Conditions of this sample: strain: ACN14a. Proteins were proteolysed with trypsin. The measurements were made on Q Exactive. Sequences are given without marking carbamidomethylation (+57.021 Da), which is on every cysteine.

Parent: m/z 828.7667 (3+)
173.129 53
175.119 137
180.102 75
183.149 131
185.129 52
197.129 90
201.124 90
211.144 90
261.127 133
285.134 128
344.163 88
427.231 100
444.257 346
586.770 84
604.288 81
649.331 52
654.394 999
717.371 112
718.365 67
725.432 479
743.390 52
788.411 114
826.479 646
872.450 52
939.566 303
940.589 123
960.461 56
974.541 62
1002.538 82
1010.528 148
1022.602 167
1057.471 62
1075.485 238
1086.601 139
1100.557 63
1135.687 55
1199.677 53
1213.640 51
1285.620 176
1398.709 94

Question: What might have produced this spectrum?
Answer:
* FHTFALAGDDPLLM[Oxidation]LTAPIPATR (high)

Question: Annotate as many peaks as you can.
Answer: 175.119: y1+, 444.257: y4+, 654.394: y6+, 725.432: y7+, 826.479: y8+, 939.566: y9+, 1086.601: y10+, 1199.677: y11+, 285.134: b2+, 604.288: b5+, 717.371: b6+, 788.411: b7+, 960.461: b9+, 1075.485: b10+, 586.770: b11++, 1285.620: b12+, 1398.709: b13+, 427.231: y4-NH3+, 1022.602: y10-CH4SO+, 1135.687: y11-CH4SO+, 1057.471: b10-H2O+, 183.149: internal PL-CO, 185.129: internal AL, 211.144: internal PL, 261.127: internal LM[Oxidation]